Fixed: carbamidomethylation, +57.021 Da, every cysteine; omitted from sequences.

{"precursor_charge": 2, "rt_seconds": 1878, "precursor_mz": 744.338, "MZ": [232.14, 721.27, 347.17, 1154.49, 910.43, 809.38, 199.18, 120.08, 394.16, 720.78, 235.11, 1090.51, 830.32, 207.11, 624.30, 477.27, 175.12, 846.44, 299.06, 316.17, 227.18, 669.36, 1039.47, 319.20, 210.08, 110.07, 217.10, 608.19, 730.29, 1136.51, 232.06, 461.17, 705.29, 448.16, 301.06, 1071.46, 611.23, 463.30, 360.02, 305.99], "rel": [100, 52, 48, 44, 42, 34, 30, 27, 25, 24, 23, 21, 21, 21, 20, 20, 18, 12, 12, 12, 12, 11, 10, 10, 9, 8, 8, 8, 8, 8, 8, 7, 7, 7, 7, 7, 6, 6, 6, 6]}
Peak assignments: 319.20 (y3 +TAK), 477.27 (y5 +SA), 624.30 (y6 +M(ox)), 809.38 (y8 +GQ), 910.43 (y9 +T), 1039.47 (y10 +E), 1154.49 (y11 +D), 235.11 (b2 +FS), 846.44 (y9-CH4SO), 1090.51 (y11-CH4SO), 217.10 (b2-H2O), 316.17 (b3-H2O), 207.11 (a2), 120.08 (imm. F)
Best candidate: FSVDETGQM(ox)SATAK
Conf.: near certain, 99%
Elemental formula: C61H98N16O25S; Calculated mass: 1486.6610 Da; Backbone bonds with an ion: 8 of 13; Precursor neutral mass: 1486.661 Da

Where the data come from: The origin of the sample is Homo sapiens. Fragment ions were generated by HCD.